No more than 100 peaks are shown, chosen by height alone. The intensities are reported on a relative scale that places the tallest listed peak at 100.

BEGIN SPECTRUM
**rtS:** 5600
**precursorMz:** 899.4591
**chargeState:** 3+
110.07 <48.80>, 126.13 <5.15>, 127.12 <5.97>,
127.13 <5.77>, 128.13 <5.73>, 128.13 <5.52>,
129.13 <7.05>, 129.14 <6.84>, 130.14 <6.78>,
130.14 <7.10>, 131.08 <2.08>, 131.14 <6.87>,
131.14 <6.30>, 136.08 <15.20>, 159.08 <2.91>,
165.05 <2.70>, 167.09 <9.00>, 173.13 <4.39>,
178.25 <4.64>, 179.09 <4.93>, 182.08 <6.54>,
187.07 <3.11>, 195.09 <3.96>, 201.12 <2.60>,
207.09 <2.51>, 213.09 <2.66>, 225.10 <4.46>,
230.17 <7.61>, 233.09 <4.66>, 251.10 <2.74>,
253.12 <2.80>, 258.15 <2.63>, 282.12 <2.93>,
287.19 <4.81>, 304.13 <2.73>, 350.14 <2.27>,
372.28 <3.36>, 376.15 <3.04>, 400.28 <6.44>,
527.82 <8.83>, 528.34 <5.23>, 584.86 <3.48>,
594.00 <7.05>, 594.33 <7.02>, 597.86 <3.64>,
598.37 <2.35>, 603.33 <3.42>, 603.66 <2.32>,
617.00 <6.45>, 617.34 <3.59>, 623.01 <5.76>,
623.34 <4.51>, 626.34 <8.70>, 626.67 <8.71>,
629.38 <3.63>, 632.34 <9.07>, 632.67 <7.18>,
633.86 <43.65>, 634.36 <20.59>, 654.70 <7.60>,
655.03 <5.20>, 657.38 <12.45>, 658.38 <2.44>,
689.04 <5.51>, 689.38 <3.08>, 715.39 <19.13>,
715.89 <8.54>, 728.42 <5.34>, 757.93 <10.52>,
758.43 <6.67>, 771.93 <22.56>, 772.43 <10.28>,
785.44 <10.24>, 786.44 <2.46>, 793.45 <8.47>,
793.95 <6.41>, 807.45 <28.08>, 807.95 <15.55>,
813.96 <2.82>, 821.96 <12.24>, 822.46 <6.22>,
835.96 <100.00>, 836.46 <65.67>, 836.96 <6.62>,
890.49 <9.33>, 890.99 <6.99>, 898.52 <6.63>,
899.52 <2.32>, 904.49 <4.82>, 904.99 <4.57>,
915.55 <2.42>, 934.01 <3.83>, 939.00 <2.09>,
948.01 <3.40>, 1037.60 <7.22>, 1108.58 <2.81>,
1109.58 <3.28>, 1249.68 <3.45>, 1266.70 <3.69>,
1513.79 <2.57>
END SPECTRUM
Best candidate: [+229.1629]-GLQEAGIRPDYLAGHSLGEYSAY (99%)
Modifications: a TMT 6/10/11-plex tag on the N-terminus
Theoretical neutral mass: 2695.3445 Da
Mass error: +4.1 ppm
Share of listed intensity explained: 75%
Source protein: Malonyl CoA-acyl carrier protein transacylase (Dhaf_3818, B8FRS4)
Organism: Desulfitobacterium hafniense
Measured neutral mass: 2695.355 Da
Assignments: 182.08 is y1, 253.12 is y2, 287.19 is b1, 400.28 is b2, 528.34 is b3, 657.38 is b4, 728.42 is b5, 785.44 is b6, 527.82 is b8(2+), 1266.70 is b10, 633.86 is b10(2+), 715.39 is b11(2+), 771.93 is b12(2+), 807.45 is b13(2+), 835.96 is b14(2+), 904.49 is b15(2+), 948.01 is b16(2+), 1037.60 is b8-NH3, 1249.68 is b10-NH3, 939.00 is b16-H2O(2+), 372.28 is a2, 629.38 is a4, 131.08 is internal-SA-CO, 159.08 is internal-SA, 167.09 is internal-GH-CO, 173.13 is internal-SL-CO, 187.07 is internal-GE, 195.09 is internal-GH, 201.12 is internal-SL, 207.09 is internal-HS-H2O, 213.09 is internal-PD, 225.10 is internal-HS, 233.09 is internal-YS-H2O, 251.10 is internal-YS, 258.15 is internal-SLG, 282.12 is internal-GHS, 350.14 is internal-GEY, 376.15 is internal-PDY, 110.07 is imm H, 136.08 is imm Y, 230.17 is cleaved tag, 126.13 is reporter, 127.12 is reporter, 127.13 is reporter, 128.13 is reporter, 128.13 is reporter, 129.13 is reporter, 129.14 is reporter, 130.14 is reporter, 130.14 is reporter, 131.14 is reporter, 131.14 is reporter, 634.36 is b10(2+)+i, 658.38 is b4+i, 715.89 is b11(2+)+i, 772.43 is b12(2+)+i, 786.44 is b6+i, 807.95 is b13(2+)+i, 836.46 is b14(2+)+i, 836.96 is b14(2+)+2i, 904.99 is b15(2+)+i

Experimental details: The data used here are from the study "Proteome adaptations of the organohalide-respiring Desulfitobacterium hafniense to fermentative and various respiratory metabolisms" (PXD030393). Taxon: Desulfitobacterium hafniense DCB-2. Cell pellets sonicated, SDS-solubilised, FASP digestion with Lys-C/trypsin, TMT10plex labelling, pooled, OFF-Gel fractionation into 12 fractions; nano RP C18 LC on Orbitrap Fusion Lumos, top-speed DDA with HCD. Digestion of the proteins employed trypsin. Precursors were fragmented using HCD; instrument: Orbitrap Fusion Lumos.